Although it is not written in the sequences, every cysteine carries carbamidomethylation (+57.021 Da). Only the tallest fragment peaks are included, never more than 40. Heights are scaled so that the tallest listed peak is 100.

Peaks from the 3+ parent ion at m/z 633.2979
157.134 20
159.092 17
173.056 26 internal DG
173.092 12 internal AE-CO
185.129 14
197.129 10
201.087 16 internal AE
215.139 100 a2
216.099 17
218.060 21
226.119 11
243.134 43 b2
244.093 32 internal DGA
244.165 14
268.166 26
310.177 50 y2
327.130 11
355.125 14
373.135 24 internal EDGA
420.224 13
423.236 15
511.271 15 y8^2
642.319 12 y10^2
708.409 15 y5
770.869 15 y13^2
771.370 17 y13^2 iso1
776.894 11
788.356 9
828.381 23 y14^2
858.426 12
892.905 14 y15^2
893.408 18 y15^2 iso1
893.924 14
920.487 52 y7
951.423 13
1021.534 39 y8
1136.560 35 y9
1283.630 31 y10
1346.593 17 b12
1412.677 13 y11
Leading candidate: IEDGAEFDTPDRLEYK (secure)
Monoisotopic mass: 1896.8741 Da | Mass error: -1.2 ppm | Explained intensity: 70% | Protein's organism: Bombyx mori | Measured neutral mass: 1896.872 Da

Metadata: The sample analysed here came from Bombyx mori. Conditions of this sample: material: whole animal; time: egg, freshly laid (white); stage: egg. The sample was digested using trypsin. The spectra come from Orbitrap Exploris 480, and fragmentation was by HCD.